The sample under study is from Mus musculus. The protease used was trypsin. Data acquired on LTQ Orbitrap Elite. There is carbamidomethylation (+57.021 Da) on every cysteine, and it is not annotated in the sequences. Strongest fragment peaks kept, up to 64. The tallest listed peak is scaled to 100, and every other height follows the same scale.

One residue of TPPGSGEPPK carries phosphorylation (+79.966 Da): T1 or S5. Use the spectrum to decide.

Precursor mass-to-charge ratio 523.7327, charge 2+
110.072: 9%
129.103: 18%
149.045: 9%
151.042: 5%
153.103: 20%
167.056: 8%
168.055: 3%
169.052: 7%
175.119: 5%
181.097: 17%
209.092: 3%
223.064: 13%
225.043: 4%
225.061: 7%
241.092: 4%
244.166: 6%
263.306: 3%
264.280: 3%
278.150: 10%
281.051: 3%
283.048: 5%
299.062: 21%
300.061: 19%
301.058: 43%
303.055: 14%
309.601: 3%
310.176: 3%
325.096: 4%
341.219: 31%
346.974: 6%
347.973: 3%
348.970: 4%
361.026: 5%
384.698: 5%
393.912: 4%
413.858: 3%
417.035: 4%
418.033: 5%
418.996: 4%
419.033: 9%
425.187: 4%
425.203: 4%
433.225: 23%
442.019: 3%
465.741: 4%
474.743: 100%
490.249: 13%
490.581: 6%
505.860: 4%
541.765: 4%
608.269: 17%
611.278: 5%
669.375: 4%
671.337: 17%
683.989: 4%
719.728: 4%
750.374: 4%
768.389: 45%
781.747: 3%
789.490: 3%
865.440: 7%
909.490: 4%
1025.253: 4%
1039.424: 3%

The site that agrees with y9++ at 433.225, y7+ at 671.337 and y8+ at 768.389 is T1 and not S5. Modification site T1, peptide T(+79.97)PPGSGEPPK.

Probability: 99%
Explained peaks: 129.103: y1-H2O+; 181.097: b2-H3PO4+; 244.166: y2+; 278.150: b3-H3PO4+; 341.219: y3+; 384.698: y8++; 433.225: y9++; 474.743: prec-H3PO4++; 608.269: b7-H3PO4+; 671.337: y7+; 750.374: y8-H2O+; 768.389: y8+; 865.440: y9+